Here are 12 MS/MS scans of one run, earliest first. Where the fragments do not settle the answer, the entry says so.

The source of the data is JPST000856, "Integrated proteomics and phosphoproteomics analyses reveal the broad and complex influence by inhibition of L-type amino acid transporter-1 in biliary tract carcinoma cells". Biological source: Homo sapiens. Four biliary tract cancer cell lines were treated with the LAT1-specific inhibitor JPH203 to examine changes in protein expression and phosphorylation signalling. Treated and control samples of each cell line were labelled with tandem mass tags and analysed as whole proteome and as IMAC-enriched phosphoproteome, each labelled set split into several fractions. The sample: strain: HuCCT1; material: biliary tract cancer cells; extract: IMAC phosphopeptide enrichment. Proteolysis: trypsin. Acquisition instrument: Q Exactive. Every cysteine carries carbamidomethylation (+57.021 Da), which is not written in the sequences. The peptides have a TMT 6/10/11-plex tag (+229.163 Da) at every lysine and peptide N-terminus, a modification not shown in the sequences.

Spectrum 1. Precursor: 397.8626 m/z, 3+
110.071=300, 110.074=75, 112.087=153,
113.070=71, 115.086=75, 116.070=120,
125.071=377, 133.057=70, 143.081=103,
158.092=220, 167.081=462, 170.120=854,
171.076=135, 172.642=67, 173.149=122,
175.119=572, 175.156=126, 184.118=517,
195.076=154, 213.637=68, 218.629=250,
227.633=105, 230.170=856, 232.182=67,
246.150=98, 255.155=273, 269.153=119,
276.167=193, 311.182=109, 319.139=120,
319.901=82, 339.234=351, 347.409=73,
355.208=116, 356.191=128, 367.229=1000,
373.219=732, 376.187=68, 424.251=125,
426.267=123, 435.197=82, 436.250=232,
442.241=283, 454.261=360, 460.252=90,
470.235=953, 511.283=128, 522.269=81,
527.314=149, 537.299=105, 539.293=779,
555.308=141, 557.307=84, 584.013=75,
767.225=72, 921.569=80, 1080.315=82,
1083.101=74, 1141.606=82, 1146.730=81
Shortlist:
1) HSTPS[+79.9663]PTR (fairly confident, 90%)
2) HST[+79.9663]PSPTR (doubtful, 5%)
Monoisotopic mass: 1190.5648 Da
Bonds covered: 6 of 7
Marked peaks (top candidate):
  110.071 imm. H
  112.087 imm. R-17
  158.092 y(1)-17
  175.119 y(1)
  184.118 b(1)^2
  218.629 b(2)-18^2
  227.633 b(2)^2
  230.170 cleaved tag
  269.153 b(3)-18^2
  276.167 y(2)
  319.139 y(5)^2
  339.234 a(1)
  355.208 y(3)-18
  356.191 y(3)-17
  367.229 b(1)
  373.219 y(3)
  426.267 a(2)
  436.250 b(2)-18
  442.241 y(4)-98
  454.261 b(2)
  527.314 a(3)
  537.299 b(3)-18
  539.293 y(5)-98
  555.308 b(3)

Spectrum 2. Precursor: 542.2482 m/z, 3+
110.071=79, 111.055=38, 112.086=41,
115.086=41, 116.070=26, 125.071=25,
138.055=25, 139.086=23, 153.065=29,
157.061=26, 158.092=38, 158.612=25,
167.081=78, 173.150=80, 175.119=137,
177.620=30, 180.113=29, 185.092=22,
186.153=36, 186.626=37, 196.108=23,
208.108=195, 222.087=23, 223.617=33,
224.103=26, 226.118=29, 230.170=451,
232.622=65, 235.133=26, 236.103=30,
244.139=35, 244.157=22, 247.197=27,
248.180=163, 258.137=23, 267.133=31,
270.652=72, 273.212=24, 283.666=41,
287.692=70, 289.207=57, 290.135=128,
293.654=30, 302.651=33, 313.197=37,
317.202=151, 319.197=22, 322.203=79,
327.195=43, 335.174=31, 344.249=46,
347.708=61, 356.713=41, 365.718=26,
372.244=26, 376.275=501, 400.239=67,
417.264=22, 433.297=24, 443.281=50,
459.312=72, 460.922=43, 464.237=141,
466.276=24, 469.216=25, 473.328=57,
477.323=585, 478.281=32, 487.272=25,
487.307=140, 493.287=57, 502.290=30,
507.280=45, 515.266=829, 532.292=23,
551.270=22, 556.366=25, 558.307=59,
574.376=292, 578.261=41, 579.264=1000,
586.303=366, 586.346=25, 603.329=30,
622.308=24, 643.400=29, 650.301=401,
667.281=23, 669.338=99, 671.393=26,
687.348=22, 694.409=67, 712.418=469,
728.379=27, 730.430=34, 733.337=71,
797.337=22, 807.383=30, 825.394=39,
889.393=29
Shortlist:
1) SM[+15.9949]DAM[+15.9949]SS[+79.9663]PTK (fairly confident, 95%)
Monoisotopic mass: 1623.7291 Da
Bonds covered: 8 of 9
Marked peaks:
  230.170 cleaved tag
  287.692 y(3)^2
  289.207 a(1)
  317.202 b(1)
  322.203 y(4)-98^2
  365.718 y(5)-98^2
  376.275 y(1)
  400.239 b(2)-64
  459.312 y(2)-18
  464.237 b(2)
  477.323 y(2)
  515.266 b(3)-64
  551.270 a(3)
  556.366 y(3)-18
  574.376 y(3)
  579.264 b(3)
  586.303 b(4)-64
  622.308 a(4)
  643.400 y(4)-98
  650.301 b(4)
  730.430 y(5)-98
  733.337 b(5)-64
  797.337 b(5)

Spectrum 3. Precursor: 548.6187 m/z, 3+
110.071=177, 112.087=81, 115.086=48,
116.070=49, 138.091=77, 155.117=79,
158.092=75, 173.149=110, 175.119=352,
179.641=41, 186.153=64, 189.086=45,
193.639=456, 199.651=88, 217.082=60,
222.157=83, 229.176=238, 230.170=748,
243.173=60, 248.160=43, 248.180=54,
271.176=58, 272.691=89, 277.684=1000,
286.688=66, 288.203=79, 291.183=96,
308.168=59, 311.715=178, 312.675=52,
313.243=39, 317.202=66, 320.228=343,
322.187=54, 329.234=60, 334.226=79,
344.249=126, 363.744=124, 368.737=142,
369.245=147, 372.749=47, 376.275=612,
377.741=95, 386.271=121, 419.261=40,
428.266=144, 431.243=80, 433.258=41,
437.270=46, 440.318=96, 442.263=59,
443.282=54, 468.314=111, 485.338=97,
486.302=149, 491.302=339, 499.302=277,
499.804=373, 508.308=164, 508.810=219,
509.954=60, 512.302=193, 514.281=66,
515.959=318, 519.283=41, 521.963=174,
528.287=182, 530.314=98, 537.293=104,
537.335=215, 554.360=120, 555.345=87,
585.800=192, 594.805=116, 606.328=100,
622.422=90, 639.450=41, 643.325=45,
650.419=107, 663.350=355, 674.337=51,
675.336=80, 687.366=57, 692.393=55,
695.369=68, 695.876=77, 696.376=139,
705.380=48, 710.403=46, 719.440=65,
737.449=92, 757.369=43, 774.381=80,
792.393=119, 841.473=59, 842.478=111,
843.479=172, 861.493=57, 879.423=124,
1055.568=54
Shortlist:
1) RVS[+79.9663]ISEGDDK (confident, 99%)
Monoisotopic mass: 1642.8333 Da
Bonds covered: 8 of 9
Marked peaks:
  112.087 imm. R-17
  193.639 b(1)^2
  230.170 cleaved tag
  243.173 b(2)^2
  277.684 b(3)-98^2
  334.226 b(4)-98^2
  376.275 y(1)
  377.741 b(5)-98^2
  386.271 b(1)
  442.263 b(6)-98^2
  468.314 b(2)-17
  485.338 b(2)
  491.302 y(2)
  515.959 p-98^3
  528.287 b(8)-98^2
  554.360 b(3)-98
  585.800 b(9)-98^2
  606.328 y(3)
  663.350 y(4)
  774.381 y(5)-18
  792.393 y(5)
  879.423 y(6)
  1055.568 b(8)-98

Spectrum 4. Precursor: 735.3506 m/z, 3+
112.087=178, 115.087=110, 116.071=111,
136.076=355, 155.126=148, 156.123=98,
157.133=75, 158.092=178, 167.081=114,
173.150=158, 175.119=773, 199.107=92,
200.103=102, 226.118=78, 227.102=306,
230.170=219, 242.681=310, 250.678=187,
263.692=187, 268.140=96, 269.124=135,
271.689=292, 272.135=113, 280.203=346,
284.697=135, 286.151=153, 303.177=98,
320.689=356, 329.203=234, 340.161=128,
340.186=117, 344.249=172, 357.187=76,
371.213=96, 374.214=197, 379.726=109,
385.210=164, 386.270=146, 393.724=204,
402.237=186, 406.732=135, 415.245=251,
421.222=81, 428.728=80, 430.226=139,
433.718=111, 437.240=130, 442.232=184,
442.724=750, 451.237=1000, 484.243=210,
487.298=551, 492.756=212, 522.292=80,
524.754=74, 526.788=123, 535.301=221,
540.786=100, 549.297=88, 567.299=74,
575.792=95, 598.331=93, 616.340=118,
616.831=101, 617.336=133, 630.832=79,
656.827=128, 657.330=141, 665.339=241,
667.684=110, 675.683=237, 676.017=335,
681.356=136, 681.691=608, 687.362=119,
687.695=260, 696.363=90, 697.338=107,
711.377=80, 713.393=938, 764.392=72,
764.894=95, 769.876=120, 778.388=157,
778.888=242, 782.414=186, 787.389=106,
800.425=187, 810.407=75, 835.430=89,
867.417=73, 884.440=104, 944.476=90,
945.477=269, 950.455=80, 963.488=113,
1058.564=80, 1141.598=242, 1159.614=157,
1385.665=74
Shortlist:
1) RRDEDM[+15.9949]LYS[+79.9663]PELAQR (confident, 99%)
Monoisotopic mass: 2203.0296 Da
Bonds covered: 12 of 14
Marked peaks:
  112.087 imm. R-17
  136.076 imm. Y
  158.092 y(1)-17
  175.119 y(1)
  199.107 internal PE-28
  200.103 internal AQ
  227.102 internal PE
  230.170 cleaved tag
  271.689 b(2)^2
  272.135 internal RD
  286.151 y(2)-17
  303.177 y(2)
  320.689 b(3)-17^2
  329.203 b(3)^2
  340.186 internal PEL
  357.187 y(3)-17
  374.214 y(3)
  385.210 b(4)-17^2
  386.270 b(1)
  393.724 b(4)^2
  442.232 b(5)-18^2
  442.724 b(5)-17^2
  451.237 b(5)^2
  487.298 y(4)
  524.754 b(6)^2
  598.331 y(5)-18
  616.340 y(5)
  696.363 y(6)-17
  697.338 b(9)-98^2
  713.393 y(6)
  782.414 y(7)-98
  884.440 b(5)-17
  945.477 y(8)-98
  1058.564 y(9)-98

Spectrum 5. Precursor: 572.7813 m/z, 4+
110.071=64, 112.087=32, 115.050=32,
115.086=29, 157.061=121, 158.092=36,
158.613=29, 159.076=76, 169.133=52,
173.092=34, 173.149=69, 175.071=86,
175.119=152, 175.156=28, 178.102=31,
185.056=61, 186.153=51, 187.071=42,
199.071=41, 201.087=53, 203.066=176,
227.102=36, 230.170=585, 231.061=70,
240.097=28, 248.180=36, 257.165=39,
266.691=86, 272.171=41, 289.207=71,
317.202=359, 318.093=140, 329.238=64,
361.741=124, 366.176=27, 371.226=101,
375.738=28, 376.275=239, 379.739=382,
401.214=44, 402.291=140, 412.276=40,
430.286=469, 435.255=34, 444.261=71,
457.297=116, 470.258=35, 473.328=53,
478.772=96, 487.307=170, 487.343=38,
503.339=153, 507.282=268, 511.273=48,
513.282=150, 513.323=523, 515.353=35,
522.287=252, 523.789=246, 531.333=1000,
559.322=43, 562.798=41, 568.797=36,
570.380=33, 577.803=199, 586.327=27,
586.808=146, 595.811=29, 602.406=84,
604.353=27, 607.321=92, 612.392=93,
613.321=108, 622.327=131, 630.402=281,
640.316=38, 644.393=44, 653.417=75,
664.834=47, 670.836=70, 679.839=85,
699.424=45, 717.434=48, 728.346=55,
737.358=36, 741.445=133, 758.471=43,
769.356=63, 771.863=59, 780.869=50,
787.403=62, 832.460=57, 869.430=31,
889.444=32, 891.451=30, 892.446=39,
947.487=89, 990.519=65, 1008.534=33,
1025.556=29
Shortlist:
1) SLTVSDDAESS[+79.9663]EPERK (leaning, 80%)
2) SLTVSDDAES[+79.9663]SEPERK (doubtful, 15%)
Marked peaks (top candidate):
  112.087 imm. R-17
  159.076 internal DA-28
  173.092 internal AE-28
  175.071 internal SD-28
  185.056 internal SD-18
  187.071 internal DA
  201.087 internal AE
  203.066 internal SD
  227.102 internal EP
  230.170 cleaved tag
  231.061 internal DD
  266.691 y(2)^2
  289.207 a(1)
  317.202 b(1)
  318.093 internal SDD
  371.226 y(4)-17^2
  376.275 y(1)
  379.739 y(4)^2
  402.291 a(2)
  412.276 b(2)-18
  430.286 b(2)
  435.255 y(5)-18^2
  444.261 y(5)^2
  478.772 y(6)-98^2
  503.339 a(3)
  513.323 b(3)-18
  515.353 y(2)-17
  522.287 y(7)-98^2
  531.333 b(3)
  586.808 y(8)-98^2
  602.406 a(4)
  612.392 b(4)-18
  622.327 y(9)-98^2
  630.402 b(4)
  644.393 y(3)-17
  679.839 y(10)-98^2
  699.424 b(5)-18
  717.434 b(5)
  737.358 y(11)-98^2
  741.445 y(4)-17
  758.471 y(4)
  780.869 y(12)-98^2
  832.460 b(6)
  947.487 b(7)

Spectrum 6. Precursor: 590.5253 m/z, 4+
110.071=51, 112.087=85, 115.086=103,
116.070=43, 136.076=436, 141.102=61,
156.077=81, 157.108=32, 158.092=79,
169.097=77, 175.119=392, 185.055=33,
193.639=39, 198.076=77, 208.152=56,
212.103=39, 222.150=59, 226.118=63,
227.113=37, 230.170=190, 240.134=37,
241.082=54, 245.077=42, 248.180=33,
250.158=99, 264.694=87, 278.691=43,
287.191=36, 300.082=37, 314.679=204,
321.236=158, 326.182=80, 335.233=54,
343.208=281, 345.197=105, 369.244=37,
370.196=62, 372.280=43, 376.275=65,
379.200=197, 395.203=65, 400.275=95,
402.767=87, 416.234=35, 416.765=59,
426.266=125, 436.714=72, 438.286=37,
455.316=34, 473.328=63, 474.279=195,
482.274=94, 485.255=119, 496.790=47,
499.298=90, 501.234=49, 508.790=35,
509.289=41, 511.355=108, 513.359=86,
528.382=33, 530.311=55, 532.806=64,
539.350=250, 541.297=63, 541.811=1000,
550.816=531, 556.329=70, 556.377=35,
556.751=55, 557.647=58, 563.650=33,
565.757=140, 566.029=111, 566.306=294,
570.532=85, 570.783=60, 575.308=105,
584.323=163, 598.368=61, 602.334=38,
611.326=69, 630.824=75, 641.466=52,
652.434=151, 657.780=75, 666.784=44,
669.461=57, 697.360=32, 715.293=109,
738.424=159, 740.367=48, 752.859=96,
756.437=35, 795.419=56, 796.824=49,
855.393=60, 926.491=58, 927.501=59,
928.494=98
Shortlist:
1) RGLLYDS[+79.9663]DEEDEERPAR (confident, 99%)
Monoisotopic mass: 2358.0692 Da
Bonds covered: 14 of 16
Marked peaks:
  112.087 imm. R-17
  136.076 imm. Y
  141.102 internal PA-28
  157.108 y(1)-18
  158.092 y(1)-17
  169.097 internal PA
  175.119 y(1)
  193.639 b(1)^2
  222.150 b(2)^2
  230.170 cleaved tag
  245.077 internal DE
  250.158 y(4)^2
  278.691 b(3)^2
  314.679 y(5)^2
  326.182 y(3)-17
  335.233 b(4)^2
  343.208 y(3)
  370.196 y(6)-18^2
  379.200 y(6)^2
  416.765 b(5)^2
  426.266 b(2)-17
  436.714 y(7)^2
  474.279 b(6)^2
  501.234 y(8)^2
  508.790 b(7)-98^2
  509.289 b(7)-98^2 iso1
  528.382 a(3)
  539.350 b(3)-17
  556.377 b(3)
  556.751 y(9)-18^2
  565.757 y(9)^2
  566.029 p-98^4
  566.306 b(8)-98^2
  611.326 y(5)-17
  630.824 b(9)-98^2
  641.466 a(4)
  652.434 b(4)-17
  657.780 y(11)-98^2
  669.461 b(4)
  715.293 y(12)-98^2
  740.367 y(6)-17
  752.859 b(11)-98^2
  796.824 y(13)-98^2
  855.393 y(7)-17

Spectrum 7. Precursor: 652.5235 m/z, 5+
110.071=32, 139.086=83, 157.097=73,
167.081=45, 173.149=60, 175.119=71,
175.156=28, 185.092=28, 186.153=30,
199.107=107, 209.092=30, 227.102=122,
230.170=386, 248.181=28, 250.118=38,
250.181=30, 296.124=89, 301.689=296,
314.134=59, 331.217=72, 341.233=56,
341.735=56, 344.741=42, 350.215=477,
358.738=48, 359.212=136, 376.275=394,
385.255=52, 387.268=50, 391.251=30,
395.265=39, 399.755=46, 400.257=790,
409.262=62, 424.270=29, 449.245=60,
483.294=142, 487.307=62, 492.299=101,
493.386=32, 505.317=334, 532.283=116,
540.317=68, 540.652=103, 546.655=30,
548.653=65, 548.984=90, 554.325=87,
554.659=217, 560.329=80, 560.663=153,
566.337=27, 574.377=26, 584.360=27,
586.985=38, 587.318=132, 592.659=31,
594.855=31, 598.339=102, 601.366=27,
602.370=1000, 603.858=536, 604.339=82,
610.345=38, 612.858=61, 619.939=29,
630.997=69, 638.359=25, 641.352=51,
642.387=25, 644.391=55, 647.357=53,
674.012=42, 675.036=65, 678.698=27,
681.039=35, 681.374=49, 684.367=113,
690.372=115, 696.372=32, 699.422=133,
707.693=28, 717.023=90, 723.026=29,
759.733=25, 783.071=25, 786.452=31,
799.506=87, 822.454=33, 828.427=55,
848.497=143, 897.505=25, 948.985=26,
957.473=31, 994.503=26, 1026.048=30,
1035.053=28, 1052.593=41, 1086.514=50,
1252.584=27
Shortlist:
1) EKT[+79.9663]PSPKEEDEEPES[+79.9663]PPEK (leaning, 70%)
2) EKTPS[+79.9663]PKEEDEEPES[+79.9663]PPEK (doubtful, 15%)
3) EKT[+79.9663]PS[+79.9663]PKEEDEEPESPPEK (doubtful, 10%)
Marked peaks (top candidate):
  157.097 internal PS-28
  167.081 internal PS-18
  185.092 internal PS
  199.107 internal EP-28
  209.092 internal EP-18
  227.102 internal EP
  230.170 cleaved tag
  301.689 y(3)^2
  331.217 a(1)
  350.215 y(4)^2
  358.738 b(2)^2
  359.212 b(1)
  376.275 y(1)
  400.257 b(3)-98^2
  449.245 b(3)^2
  487.307 y(2)-18
  492.299 b(5)-98^2
  505.317 y(2)
  532.283 b(5)-18^2
  584.360 y(3)-18
  602.370 y(3)
  699.422 y(4)
  723.026 b(12)^3
  799.506 b(3)-98
  828.427 internal PKEED
  848.497 b(9)-98^2
  957.473 internal PKEEDE
  1035.053 b(12)-98^2

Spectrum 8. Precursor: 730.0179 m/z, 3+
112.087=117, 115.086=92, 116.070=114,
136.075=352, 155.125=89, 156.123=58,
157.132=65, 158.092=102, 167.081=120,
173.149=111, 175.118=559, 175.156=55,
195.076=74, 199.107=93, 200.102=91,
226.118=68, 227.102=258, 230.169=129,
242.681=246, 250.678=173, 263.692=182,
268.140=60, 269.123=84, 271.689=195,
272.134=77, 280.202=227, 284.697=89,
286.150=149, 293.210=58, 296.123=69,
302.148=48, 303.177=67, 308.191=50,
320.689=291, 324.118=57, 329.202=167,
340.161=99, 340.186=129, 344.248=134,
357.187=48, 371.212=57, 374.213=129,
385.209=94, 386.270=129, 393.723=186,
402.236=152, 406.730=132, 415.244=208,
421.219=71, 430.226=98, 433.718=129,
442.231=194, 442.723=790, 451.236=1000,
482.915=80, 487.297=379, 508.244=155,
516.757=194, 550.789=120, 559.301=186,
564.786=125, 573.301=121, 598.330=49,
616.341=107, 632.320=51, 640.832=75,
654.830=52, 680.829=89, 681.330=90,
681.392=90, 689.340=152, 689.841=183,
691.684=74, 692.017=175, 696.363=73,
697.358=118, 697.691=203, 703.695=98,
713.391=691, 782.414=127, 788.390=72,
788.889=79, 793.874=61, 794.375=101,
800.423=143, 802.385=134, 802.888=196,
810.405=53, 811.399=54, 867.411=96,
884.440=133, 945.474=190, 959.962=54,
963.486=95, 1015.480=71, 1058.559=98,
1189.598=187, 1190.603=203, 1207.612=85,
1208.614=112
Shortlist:
1) RRDEDMLYS[+79.9663]PELAQR (confident, 99%)
Monoisotopic mass: 2187.0347 Da
Bonds covered: 14 of 14
Marked peaks:
  112.087 imm. R-17
  136.075 imm. Y
  158.092 y(1)-17
  175.118 y(1)
  199.107 internal PE-28
  200.102 internal AQ
  227.102 internal PE
  230.169 cleaved tag
  271.689 b(2)^2
  272.134 internal RD
  286.150 y(2)-17
  303.177 y(2)
  320.689 b(3)-17^2
  329.202 b(3)^2
  340.186 internal PEL
  357.187 y(3)-17
  374.213 y(3)
  385.209 b(4)-17^2
  386.270 b(1)
  393.723 b(4)^2
  442.231 b(5)-18^2
  442.723 b(5)-17^2
  451.236 b(5)^2
  487.297 y(4)
  508.244 b(6)-17^2
  516.757 b(6)^2
  564.786 b(7)-17^2
  573.301 b(7)^2
  598.330 y(5)-18
  616.341 y(5)
  654.830 b(8)^2
  689.340 b(9)-98^2
  689.841 b(9)-98^2 iso1
  696.363 y(6)-17
  697.358 p-98^3
  697.691 p-98^3 iso1
  713.391 y(6)
  782.414 y(7)-98
  802.385 b(11)-98^2
  802.888 b(11)-98^2 iso1
  884.440 b(5)-17
  945.474 y(8)-98
  1015.480 b(6)-17
  1058.559 y(9)-98
  1189.598 y(10)-98
  1190.603 y(10)-98 iso1

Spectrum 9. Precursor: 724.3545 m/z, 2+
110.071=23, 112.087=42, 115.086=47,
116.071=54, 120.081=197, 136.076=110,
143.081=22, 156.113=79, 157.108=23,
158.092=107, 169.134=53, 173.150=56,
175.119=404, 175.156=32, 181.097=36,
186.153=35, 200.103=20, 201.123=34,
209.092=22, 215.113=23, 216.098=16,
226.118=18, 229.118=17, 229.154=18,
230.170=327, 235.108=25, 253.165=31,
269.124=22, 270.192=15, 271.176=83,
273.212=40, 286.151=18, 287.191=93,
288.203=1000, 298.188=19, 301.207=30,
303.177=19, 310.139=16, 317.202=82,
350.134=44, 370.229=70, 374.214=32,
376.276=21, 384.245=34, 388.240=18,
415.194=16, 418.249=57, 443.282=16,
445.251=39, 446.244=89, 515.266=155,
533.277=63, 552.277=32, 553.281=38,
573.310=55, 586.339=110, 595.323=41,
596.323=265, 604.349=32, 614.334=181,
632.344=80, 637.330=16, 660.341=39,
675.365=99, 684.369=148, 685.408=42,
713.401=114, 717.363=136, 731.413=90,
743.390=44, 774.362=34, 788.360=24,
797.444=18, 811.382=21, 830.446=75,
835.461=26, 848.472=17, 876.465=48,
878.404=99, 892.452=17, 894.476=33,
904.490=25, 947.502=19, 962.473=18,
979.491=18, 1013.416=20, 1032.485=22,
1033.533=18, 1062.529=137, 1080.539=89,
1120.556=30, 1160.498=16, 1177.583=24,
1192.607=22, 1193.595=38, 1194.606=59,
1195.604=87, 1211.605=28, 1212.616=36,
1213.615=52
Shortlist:
1) SES[+79.9663]VVYADIR (confident, 99%)
Monoisotopic mass: 1446.6959 Da
Bonds covered: 6 of 9
Marked peaks:
  112.087 imm. R-17
  136.076 imm. Y
  157.108 y(1)-18
  158.092 y(1)-17
  175.119 y(1)
  201.123 internal DI-28
  229.118 internal DI
  230.170 cleaved tag
  235.108 internal YA
  270.192 y(2)-18
  271.176 y(2)-17
  288.203 y(2)
  317.202 b(1)
  350.134 internal YAD
  418.249 a(2)
  446.244 b(2)
  515.266 b(3)-98
  614.334 b(4)-98
  637.330 y(5)
  675.365 p-98^2
  713.401 b(5)-98
  811.382 b(5)
  835.461 y(7)
  876.465 b(6)-98
  904.490 y(8)-98
  947.502 b(7)-98
  1033.533 y(9)-98
  1062.529 b(8)-98
  1160.498 b(8)

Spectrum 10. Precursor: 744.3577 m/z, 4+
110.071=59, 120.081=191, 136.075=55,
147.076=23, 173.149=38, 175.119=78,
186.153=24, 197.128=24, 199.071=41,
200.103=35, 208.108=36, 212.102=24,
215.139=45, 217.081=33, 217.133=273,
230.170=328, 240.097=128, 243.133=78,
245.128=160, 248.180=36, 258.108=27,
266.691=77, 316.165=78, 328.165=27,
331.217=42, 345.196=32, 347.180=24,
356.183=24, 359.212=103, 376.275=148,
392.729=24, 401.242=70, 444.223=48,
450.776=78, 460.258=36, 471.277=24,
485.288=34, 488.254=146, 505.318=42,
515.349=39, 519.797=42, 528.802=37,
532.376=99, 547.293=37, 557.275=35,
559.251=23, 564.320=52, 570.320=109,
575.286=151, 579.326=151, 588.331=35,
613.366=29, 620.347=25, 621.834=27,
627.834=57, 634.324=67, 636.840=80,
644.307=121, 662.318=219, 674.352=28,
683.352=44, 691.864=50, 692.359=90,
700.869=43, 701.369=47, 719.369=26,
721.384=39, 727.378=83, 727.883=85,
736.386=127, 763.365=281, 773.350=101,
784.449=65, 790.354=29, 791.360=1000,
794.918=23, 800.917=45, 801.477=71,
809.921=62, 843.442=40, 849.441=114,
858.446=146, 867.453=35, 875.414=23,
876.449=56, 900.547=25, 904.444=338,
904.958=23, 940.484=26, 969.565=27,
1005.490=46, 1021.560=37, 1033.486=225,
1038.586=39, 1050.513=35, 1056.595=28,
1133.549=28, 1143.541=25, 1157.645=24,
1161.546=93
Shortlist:
1) EESSELEQPFAQDTSS[+79.9663]VGPDRK (fairly confident, 95%)
Monoisotopic mass: 2973.4010 Da
Bonds covered: 12 of 21
Marked peaks:
  120.081 imm. F
  199.071 internal ES-18
  200.103 internal AQ
  215.139 internal EL-28
  217.081 internal ES
  217.133 internal PF-28
  230.170 cleaved tag
  240.097 internal EQ-18
  243.133 internal EL
  245.128 internal PF
  258.108 internal EQ
  266.691 y(2)^2
  316.165 internal PFA
  331.217 a(1)
  359.212 b(1)
  376.275 y(1)
  392.729 y(5)-17^2
  401.242 y(5)^2
  444.223 internal QPFA
  450.776 y(6)^2
  460.258 a(2)
  485.288 y(7)-98^2
  488.254 b(2)
  515.349 y(2)-17
  528.802 y(8)-98^2
  532.376 y(2)
  547.293 a(3)
  557.275 b(3)-18
  559.251 internal PFAQD
  575.286 b(3)
  579.326 y(9)-98^2
  634.324 a(4)
  636.840 y(10)-98^2
  644.307 b(4)-18
  662.318 b(4)
  700.869 y(11)-98^2
  701.369 y(11)-98^2 iso1
  736.386 y(12)-98^2
  763.365 a(5)
  773.350 b(5)-18
  784.449 y(5)-17
  791.360 b(5)
  801.477 y(5)
  809.921 y(13)-98^2
  858.446 y(14)-98^2
  876.449 a(6)
  900.547 y(6)
  904.444 b(6)
  969.565 y(7)-98
  1005.490 a(7)
  1033.486 b(7)
  1050.513 y(7)-17
  1056.595 y(8)-98
  1133.549 a(8)
  1143.541 b(8)-18
  1157.645 y(9)-98
  1161.546 b(8)

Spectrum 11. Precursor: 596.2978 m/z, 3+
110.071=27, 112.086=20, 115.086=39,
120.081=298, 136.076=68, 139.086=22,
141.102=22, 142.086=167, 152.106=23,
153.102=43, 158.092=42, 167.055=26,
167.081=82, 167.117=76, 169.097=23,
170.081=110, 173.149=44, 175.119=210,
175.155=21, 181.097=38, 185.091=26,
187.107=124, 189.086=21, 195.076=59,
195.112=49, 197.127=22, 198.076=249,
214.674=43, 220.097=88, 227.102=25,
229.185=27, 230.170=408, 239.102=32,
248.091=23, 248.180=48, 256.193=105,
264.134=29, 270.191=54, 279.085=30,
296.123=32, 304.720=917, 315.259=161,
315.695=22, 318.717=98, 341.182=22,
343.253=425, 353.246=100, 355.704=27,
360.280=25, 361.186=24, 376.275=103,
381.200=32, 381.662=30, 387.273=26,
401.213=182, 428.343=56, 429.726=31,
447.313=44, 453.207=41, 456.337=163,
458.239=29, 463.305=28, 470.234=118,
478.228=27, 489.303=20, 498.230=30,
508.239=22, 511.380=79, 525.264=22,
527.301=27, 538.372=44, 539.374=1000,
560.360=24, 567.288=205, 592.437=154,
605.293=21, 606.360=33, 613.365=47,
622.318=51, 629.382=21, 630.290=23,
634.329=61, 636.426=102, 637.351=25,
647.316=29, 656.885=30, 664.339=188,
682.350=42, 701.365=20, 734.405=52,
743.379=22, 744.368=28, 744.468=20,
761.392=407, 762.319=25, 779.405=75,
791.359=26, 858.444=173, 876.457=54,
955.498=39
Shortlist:
1) LIT[+79.9663]PPPPPPS[+79.9663]PER (confident, 99%)
Monoisotopic mass: 1785.8670 Da
Bonds covered: 7 of 12
Marked peaks:
  112.086 imm. R-17
  158.092 y(1)-17
  167.117 internal PP-28
  175.119 y(1)
  195.112 internal PP
  227.102 internal PE
  230.170 cleaved tag
  315.259 a(1)
  343.253 b(1)
  381.200 y(7)-98^2
  381.662 y(6)^2
  401.213 y(3)
  428.343 a(2)
  429.726 y(8)-98^2
  456.337 b(2)
  470.234 y(4)-98
  539.374 b(3)-98
  567.288 y(5)-98
  636.426 b(4)-98
  637.351 b(3)
  664.339 y(6)-98
  734.405 b(4)
  761.392 y(7)-98
  762.319 y(6)
  858.444 y(8)-98
  955.498 y(9)-98

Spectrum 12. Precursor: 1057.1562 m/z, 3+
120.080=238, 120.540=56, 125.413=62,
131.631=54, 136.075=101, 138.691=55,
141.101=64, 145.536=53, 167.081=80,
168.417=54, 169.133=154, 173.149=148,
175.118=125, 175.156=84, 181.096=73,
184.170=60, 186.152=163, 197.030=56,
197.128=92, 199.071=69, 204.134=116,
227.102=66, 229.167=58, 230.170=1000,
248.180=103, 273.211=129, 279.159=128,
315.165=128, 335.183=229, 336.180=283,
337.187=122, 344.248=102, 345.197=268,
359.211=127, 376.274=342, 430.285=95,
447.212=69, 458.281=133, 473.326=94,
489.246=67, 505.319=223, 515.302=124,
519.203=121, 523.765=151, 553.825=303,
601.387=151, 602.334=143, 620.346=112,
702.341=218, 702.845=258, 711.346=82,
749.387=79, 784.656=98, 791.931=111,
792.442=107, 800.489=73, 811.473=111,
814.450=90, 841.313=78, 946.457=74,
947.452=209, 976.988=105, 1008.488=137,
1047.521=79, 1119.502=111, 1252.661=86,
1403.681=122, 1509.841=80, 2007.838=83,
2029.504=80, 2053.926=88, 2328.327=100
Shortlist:
1) DLGSTEDGDGT[+79.9663]DDFLTDKEDEK (leaning, 75%)
2) DLGSTEDGDGTDDFLT[+79.9663]DKEDEK (doubtful, 25%)
Marked peaks (top candidate):
  120.080 imm. F
  230.170 cleaved tag
  345.197 b(1)
  376.274 y(1)
  430.285 a(2)
  458.281 b(2)
  505.319 y(2)
  515.302 b(3)
  553.825 y(5)^2
  602.334 b(4)
  620.346 y(3)
  749.387 y(4)
  947.452 b(7)
  976.988 y(13)-98^2
  1119.502 b(9)